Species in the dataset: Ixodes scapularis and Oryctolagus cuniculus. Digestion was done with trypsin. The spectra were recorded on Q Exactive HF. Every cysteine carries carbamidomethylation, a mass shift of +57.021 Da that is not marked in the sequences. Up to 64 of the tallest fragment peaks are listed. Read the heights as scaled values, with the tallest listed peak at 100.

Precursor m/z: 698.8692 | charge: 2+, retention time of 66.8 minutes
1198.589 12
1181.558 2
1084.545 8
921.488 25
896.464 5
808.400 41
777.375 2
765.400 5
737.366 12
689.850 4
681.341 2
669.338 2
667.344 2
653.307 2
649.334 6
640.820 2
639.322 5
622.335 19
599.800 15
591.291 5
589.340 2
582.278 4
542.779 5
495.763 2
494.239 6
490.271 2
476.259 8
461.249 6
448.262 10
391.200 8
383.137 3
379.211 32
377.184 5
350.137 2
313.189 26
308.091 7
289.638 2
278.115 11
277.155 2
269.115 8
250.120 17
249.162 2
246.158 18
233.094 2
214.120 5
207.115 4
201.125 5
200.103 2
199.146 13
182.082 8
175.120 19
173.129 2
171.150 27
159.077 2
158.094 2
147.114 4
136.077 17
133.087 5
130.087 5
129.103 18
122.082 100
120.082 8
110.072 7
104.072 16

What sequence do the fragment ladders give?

Converting the precursor at m/z 698.8692 (2+) to neutral mass gives 1395.724 Da.

y ladder as read from the C-terminus, with water plus a proton (19.018) as the base:
y1 175.120: +156.102 = R
y3 379.211: +204.091 = possibly F + G (order not shown)
y4 494.239: +115.028 = D
y5 622.335: +128.096 = K
y6 737.366: +115.031 = D
y7 808.400: +71.034 = A
y8 921.488: +113.088 = L/I
y9 1084.545: +163.057 = Y
y10 1198.589: +114.044 = N
Last y ion to MH+: 198.14 = perhaps V + V

b ladder from the N-terminus, baseline proton = 1.007:
b2 199.146: +198.139 = perhaps V + V
b3 313.189: +114.043 = N
b4 476.259: +163.070 = Y
b5 589.340: +113.081 = L/I

What the steps support is {198.139}NYLADKD{204.091}R; they leave the rest open. I and L are not distinguished.

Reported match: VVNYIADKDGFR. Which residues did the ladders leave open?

VV accounts for the 198.139 gap (calc. 198.137).
GF accounts for the 204.091 gap (calc. 204.090).
Peptide mass: 1395.715 Da (calculated).

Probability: 99%
Marked peaks:
immonium F	120.082
immonium Y	136.077
y1-NH3	158.094
a2	171.150
y1	175.120
b2	199.146
int VN	214.120
int YI-CO	249.162
int NY-CO	250.120
int YI	277.155
int NY	278.115
b3	313.189
int VNY	377.184
y3	379.211
int NYI	391.200
a4	448.262
y8 2+	461.249
b4	476.259
int VNYI	490.271
y4	494.239
y9 2+	542.779
b5	589.340
y10-NH3 2+	591.291
y10 2+	599.800
y5	622.335
y11-NH3 2+	640.820
y11 2+	649.334
y6	737.366
y7	808.400
y8	921.488
y9	1084.545
y10-NH3	1181.558
y10	1198.589